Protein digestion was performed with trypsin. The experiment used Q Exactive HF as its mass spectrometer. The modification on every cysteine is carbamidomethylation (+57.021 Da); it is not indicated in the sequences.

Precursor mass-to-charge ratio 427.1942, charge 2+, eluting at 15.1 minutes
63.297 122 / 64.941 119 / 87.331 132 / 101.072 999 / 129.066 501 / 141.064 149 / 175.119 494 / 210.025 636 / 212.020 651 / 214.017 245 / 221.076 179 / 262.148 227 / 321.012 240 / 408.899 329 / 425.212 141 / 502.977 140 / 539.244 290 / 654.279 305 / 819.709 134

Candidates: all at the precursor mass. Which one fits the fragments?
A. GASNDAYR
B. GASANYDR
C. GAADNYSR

Best fit: C
b and y ion matches: 2 for A, 2 for B and 5 for C.

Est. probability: 0.99
Fragment matches: 101.072 a2 | 129.066 b2 | 175.119 y1 | 262.148 y2 | 425.212 y3 | 654.279 y5